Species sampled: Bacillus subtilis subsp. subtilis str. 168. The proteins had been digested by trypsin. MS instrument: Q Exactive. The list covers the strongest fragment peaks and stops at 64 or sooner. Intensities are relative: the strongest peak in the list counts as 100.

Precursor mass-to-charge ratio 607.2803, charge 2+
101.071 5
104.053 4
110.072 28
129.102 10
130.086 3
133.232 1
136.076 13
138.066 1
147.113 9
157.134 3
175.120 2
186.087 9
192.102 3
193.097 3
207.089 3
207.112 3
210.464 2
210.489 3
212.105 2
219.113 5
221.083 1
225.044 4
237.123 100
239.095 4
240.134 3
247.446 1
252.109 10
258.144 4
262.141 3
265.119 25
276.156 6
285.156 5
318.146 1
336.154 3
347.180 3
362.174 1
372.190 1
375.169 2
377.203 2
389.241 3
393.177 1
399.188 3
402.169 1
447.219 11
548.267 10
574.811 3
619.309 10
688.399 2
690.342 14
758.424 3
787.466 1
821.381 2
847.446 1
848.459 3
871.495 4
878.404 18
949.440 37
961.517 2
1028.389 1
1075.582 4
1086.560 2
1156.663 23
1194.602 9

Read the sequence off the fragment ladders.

The 2+ precursor at m/z 607.2803 corresponds to a neutral mass of 1212.546 Da.

Reading the y ions from the C-terminus, with water plus a proton (19.018) as the start:
y1 147.113: +128.095 = K
y2 262.141: +115.028 = D
y4 447.219: +185.078 = perhaps A + N, or G + Q (order unknown)
y5 548.267: +101.048 = T
y6 619.309: +71.042 = A
y7 690.342: +71.033 = A
y8 821.381: +131.039 = M
y9 878.404: +57.023 = G
y10 949.440: +71.036 = A
Last y ion to whole peptide (MH+): 264.11 = perhaps T + Y (order unknown)

In the b series, reading runs from the N-terminus and begins at a proton (1.007):
b2 265.119: +264.112 = perhaps T + Y (order unknown)
b3 336.154: +71.035 = A
b4 393.177: +57.023 = G

These steps get as far as [gap 264.112]AGMAAT[gap 185.078]DK, leaving the gaps open.

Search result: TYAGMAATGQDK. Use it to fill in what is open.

264.112 = TY (calculated 264.111)
185.078 = GQ (calculated 185.080)
Its calculated mass is 1212.544 Da, and the precursor gives 1212.546.

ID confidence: 99%
Assigned peaks: 237.12 -> a2 | 949.44 -> y10 | 265.12 -> b2 | 878.40 -> y9 | 690.34 -> y7 | 136.08 -> immonium Y | 447.22 -> y4 | 548.27 -> y5 | 129.10 -> y1-18 | 619.31 -> y6 | 147.11 -> y1 | 186.09 -> int(GQ) | 101.07 -> immonium Q | 104.05 -> immonium M | 130.09 -> y1-17 | 262.14 -> y2 | 336.15 -> b3 | 821.38 -> y8 | 375.17 -> b4-18 | 318.15 -> b3-18 | 372.19 -> y3-18 | 393.18 -> b4